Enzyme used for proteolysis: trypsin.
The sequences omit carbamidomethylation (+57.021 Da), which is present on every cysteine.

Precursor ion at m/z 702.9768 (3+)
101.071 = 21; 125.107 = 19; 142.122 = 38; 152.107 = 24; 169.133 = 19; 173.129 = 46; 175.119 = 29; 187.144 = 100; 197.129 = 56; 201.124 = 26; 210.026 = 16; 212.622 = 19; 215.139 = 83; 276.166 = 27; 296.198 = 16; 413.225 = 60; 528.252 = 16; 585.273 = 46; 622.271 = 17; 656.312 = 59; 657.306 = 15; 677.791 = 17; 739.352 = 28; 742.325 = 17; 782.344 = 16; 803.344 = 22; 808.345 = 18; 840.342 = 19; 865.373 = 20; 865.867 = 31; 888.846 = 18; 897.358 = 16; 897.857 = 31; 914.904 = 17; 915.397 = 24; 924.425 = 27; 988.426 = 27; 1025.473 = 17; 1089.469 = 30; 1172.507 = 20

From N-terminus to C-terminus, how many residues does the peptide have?
19 amino acid residues.

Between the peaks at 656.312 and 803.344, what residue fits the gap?
Measured gap 147.032 versus residue mass 147.035: a match to methionine (M) with oxidation.

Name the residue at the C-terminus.
The residue is arginine (R).

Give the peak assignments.
101.071 is Q immonium, 173.129 is TV-CO internal, 175.119 is y1, 187.144 is a2, 197.129 is b2-H2O, 201.124 is TV internal, 215.139 is b2, 276.166 is y2, 296.198 is b3-H2O, 413.225 is y3, 528.252 is y4, 585.273 is y5, 656.312 is y6, 739.352 is y7-CH4SO, 782.344 is y14 2+, 803.344 is y7, 888.846 is y16-NH3 2+, 897.358 is y16 2+, 897.857 is y16 2+ isotope, 924.425 is y9-CH4SO, 988.426 is y9, 1025.473 is y10-CH4SO, 1089.469 is y10, 1172.507 is y11-CH4SO

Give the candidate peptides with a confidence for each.
LTVDDQQAM[Oxidation]TGQM[Oxidation]AGDHTR
Chance of being right: 0.99

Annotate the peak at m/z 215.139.
The ion b2 accounts for m/z 215.139: the first 2 residues (LT), charge 1+.

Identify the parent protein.
Neurexin-1 (Nrxn1, Q9CS84, Mus musculus), residues 830 to 848 (not unique: other genes encoding it, 2).